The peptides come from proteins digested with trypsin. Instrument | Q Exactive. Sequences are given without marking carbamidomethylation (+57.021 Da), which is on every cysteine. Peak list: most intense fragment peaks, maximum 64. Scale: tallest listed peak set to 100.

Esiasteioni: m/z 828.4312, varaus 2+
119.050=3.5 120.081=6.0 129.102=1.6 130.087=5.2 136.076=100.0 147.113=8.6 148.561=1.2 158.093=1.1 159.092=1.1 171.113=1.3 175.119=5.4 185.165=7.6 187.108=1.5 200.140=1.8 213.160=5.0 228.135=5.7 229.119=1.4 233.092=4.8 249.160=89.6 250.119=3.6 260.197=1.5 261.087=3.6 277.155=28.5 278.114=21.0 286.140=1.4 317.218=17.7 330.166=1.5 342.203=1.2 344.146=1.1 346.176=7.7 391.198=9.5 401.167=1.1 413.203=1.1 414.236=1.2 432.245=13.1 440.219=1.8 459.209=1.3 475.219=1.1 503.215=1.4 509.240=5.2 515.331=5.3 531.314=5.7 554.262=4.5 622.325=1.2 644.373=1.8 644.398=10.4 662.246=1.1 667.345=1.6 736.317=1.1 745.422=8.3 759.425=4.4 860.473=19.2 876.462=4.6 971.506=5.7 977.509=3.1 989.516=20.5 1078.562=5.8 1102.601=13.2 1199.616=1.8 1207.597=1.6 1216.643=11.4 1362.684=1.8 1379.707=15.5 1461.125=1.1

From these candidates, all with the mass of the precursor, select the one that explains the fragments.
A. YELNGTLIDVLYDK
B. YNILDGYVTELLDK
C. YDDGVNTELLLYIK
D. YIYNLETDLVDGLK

Best fit: D
Matches among the b and y ions: 1 for A, 3 for B, 2 for C and 16 for D.

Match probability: 99%
Peak identities: 129.102 (y1-H2O), 130.087 (y1-NH3), 136.076 (immonium Y), 147.113 (y1), 171.113 (GL internal), 185.165 (LV-CO internal), 200.140 (NL-CO internal), 213.160 (LV internal), 228.135 (NL internal), 229.119 (DL internal), 249.160 (a2), 250.119 (YN-CO internal), 260.197 (y2), 277.155 (b2), 278.114 (YN internal), 286.140 (DGL internal), 317.218 (y3), 330.166 (TDL internal), 391.198 (IYN internal), 414.236 (y4-H2O), 432.245 (y4), 440.219 (b3), 459.209 (LETD internal), 531.314 (y5), 554.262 (b4), 644.398 (y6), 667.345 (b5), 759.425 (y7), 860.473 (y8), 971.506 (y9-H2O), 989.516 (y9), 1102.601 (y10), 1199.616 (y11-NH3), 1207.597 (b10-NH3), 1216.643 (y11), 1362.684 (y12-NH3), 1379.707 (y12)